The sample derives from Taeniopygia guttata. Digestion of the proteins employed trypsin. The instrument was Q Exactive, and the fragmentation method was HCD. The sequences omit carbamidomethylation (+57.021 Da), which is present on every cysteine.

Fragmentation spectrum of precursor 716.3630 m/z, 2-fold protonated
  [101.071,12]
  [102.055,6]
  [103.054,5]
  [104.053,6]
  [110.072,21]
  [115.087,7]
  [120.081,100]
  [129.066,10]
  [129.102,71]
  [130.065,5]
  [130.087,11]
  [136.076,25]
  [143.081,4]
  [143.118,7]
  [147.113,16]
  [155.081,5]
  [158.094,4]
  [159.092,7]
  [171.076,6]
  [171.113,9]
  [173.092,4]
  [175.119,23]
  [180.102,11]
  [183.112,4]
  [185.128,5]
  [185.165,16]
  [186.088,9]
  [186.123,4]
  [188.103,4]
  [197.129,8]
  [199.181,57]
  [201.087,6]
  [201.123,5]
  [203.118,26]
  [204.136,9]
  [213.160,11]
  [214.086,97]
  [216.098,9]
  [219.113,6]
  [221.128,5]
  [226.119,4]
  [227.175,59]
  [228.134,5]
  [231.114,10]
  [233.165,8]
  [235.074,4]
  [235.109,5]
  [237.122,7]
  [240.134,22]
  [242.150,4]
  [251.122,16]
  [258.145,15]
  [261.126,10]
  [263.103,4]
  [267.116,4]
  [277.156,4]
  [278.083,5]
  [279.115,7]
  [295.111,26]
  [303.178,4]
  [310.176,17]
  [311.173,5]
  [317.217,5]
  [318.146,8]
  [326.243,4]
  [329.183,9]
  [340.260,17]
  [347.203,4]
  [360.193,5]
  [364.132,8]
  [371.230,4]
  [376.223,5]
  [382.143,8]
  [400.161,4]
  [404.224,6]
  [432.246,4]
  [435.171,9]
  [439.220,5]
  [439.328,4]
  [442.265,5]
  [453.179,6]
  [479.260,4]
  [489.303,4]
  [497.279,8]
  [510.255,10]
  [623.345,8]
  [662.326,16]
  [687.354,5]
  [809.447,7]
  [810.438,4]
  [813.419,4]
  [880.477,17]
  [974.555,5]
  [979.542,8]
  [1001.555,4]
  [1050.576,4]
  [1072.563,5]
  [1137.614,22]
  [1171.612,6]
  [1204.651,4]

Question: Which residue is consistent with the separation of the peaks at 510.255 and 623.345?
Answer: The difference is 113.090, which corresponds to leucine or isoleucine (L/I), residue mass 113.084.

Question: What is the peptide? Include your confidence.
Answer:
#1 FM[+15.9949]SAVASVLAEKY (0.99)

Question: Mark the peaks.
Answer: immonium E at 102.06; immonium M at 104.05; immonium F at 120.08; immonium Y at 136.08; b2-CH4SO+ at 231.11; internal SAV-H2O at 240.13; internal AVA at 242.15; internal SAV at 258.15; a2+ at 267.12; b2+ at 295.11; y2+ at 310.18; internal AEK-H2O at 311.17; b3-CH4SO+ at 318.15; internal AEK at 329.18; b3-H2O+ at 364.13; internal ASVL at 371.23; b3+ at 382.14; b4-H2O+ at 435.17; y3+ at 439.22; internal LAEK at 442.27; b4+ at 453.18; y4+ at 510.26; y5+ at 623.35; y7+ at 809.45; y8+ at 880.48; y9+ at 979.54; y10+ at 1050.58; y11+ at 1137.61